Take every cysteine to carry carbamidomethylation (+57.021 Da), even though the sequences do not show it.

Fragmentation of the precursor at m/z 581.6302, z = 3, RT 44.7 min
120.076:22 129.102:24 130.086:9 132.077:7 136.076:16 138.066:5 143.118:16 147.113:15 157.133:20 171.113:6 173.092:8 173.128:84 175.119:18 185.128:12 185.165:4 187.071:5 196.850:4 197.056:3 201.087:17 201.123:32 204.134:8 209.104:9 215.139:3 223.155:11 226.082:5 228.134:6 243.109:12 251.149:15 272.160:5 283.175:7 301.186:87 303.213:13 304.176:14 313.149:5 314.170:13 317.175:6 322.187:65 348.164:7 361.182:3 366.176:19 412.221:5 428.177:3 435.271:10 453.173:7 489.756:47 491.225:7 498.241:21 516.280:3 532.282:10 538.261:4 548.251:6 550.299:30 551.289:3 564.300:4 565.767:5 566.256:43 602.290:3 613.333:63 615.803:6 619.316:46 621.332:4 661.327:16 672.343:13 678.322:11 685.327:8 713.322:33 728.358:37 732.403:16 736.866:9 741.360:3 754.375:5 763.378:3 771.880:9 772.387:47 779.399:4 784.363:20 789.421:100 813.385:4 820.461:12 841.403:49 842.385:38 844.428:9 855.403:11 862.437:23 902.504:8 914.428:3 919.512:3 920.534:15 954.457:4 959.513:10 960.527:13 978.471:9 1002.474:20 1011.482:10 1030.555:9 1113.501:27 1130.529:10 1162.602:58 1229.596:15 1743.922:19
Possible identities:
#1 HAEDLFAGIGISNDRK - 0.99
PTMs: none
Chemical formula: C75H119N23O25
Calculated monoisotopic mass: 1741.8747 Da
Mass error: -3.4 ppm
Intensity explained: 28%
Measured neutral mass: 1741.869 Da
Order taken from the database: H1-A2, E3-D4, N13-D14
Marked peaks: 147.113 is y1 | 303.213 is y2 | 532.282 is y4 | 619.316 is y5 | 732.403 is y6 | 789.421 is y7 | 902.504 is y8 | 959.513 is y9 | 1030.555 is y10 | 209.104 is b2 | 453.173 is b4 | 566.256 is b5 | 713.322 is b6 | 784.363 is b7 | 954.457 is b9 | 1011.482 is b10 | 129.102 is y1-18 | 130.086 is y1-17 | 602.290 is y5-17 | 772.387 is y7-17 | 548.251 is b5-18 | 348.164 is b6-18(2+) | 538.261 is a5 | 685.327 is a6 | 228.134 is int. GIG

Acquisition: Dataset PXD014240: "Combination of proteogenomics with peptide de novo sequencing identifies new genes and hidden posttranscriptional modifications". organism=Sordaria macrospora. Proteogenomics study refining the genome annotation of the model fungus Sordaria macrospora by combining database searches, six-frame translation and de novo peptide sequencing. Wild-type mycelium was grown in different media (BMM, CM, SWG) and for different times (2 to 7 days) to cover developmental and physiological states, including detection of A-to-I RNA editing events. Sample conditions: strain: R19027 (wild type); genotype: wild type; genome: PRJNA391581; material: mycelium; time: 7 days; medium: BMM liquid medium; method: trypsin digestion, pH 8. Proteins were proteolysed with trypsin.